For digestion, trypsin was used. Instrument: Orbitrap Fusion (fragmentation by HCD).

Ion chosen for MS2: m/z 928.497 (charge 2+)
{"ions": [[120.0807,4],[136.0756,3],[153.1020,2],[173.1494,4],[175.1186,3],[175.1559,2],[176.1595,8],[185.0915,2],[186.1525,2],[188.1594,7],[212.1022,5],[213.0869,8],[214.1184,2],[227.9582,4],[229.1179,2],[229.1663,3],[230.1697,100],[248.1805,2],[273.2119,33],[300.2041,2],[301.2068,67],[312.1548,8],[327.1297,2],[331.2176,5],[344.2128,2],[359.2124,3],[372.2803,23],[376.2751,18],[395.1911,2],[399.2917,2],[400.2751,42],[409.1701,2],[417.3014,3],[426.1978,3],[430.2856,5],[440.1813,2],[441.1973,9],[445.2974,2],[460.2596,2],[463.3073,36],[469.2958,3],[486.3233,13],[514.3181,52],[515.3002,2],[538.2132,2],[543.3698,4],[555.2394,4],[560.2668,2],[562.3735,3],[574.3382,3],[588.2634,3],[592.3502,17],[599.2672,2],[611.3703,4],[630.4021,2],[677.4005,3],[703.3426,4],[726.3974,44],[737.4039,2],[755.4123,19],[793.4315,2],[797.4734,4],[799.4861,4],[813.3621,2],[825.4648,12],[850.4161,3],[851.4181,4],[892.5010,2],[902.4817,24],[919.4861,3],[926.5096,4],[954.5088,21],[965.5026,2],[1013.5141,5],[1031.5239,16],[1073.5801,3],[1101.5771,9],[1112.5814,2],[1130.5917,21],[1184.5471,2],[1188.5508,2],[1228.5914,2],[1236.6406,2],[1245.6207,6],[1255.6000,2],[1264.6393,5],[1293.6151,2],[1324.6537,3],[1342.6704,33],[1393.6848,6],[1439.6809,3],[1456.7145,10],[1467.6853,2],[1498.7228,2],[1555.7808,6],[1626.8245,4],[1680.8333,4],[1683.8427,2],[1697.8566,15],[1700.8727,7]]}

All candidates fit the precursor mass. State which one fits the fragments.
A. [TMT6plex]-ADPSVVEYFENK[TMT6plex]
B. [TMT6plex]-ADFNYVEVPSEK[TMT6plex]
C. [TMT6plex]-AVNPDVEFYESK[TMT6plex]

C
Number of matched b and y ions: 3 for A, 5 for B and 21 for C.

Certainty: 99%
Explained peaks: y_1 +K[TMT6plex] 376.2751; y_2 +S 463.3073; y_3 +E 592.3502; y_4 +Y 755.4123; y_5 +F 902.4817; y_6 +E 1031.5239; y_7 +V 1130.5917; y_8 +D 1245.6207; y_9 +P 1342.6704; y_10 +N 1456.7145; y_11 +V 1555.7808; b_1 +[TMT6plex]-A 301.2068; b_2 +V 400.2751; b_3 +N 514.3181; b_4 +P 611.3703; b_5 +D 726.3974; b_6 +V 825.4648; b_7 +E 954.5088; b_8 +F 1101.5771; b_9 +Y 1264.6393; b_10 +E 1393.6848; y_2-H2O 445.2974; y_3-H2O 574.3382; y_4-H2O 737.4039; y_6-H2O 1013.5141; y_7-H2O 1112.5814; y_8-NH3 1228.5914; y_9-H2O 1324.6537; y_10-NH3 1439.6809; a_1 273.2119; a_2 372.2803; a_3 486.3233; a_6 797.4734; a_7 926.5096; a_8 1073.5801; a_9 1236.6406; precursor-H2O++ 919.4861; PD-CO internal 185.0915; NP internal 212.1022; PD internal 213.0869; VN internal 214.1184; VE internal 229.1179; PDV internal 312.1548; NPD internal 327.1297; VNPD internal 426.1978; EFY internal 440.1813; PDVE internal 441.1973; PDVEF internal 588.2634; imm. F 120.0807; imm. Y 136.0756; tag ion 230.1697